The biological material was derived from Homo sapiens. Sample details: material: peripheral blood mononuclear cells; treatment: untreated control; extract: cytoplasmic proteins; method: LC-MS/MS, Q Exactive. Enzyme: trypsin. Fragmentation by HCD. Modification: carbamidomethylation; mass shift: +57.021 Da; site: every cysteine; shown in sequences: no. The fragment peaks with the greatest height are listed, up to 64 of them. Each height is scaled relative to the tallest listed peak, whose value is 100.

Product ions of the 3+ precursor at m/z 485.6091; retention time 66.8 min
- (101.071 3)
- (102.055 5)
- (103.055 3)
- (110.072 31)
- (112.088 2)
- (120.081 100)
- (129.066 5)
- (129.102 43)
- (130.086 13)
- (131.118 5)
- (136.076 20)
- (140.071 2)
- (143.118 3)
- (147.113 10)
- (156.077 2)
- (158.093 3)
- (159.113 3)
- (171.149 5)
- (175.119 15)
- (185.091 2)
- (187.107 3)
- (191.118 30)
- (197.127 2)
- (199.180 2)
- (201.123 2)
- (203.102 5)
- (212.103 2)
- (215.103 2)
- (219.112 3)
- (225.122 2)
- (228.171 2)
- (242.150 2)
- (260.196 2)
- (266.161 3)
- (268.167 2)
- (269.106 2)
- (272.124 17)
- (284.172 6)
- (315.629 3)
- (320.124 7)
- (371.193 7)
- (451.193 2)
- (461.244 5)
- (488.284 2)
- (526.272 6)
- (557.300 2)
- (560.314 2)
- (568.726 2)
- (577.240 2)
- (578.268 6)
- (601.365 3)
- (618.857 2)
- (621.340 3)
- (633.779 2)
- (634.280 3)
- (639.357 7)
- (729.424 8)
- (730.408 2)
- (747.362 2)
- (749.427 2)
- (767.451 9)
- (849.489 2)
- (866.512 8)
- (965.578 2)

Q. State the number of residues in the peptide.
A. Peptide length = 13 residues.

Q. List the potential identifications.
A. {"AFGDVVVKINQHK": "almost certain"}

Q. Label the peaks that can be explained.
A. 101.071 [immonium Q] | 110.072 [immonium H] | 120.081 [immonium F] | 129.102 [y1-H2O] | 130.086 [y1-NH3] | 147.113 [y1] | 187.107 [int DV-CO] | 191.118 [a2] | 215.103 [int DV] | 219.112 [b2] | 228.171 [int VK] | 266.161 [y2-H2O] | 272.124 [int GDV] | 284.172 [y2] | 320.124 [int FGD] | 371.193 [int GDVV] | 526.272 [y4] | 618.857 [y11 2+] | 639.357 [y5] | 767.451 [y6] | 849.489 [y7-NH3] | 866.512 [y7] | 965.578 [y8]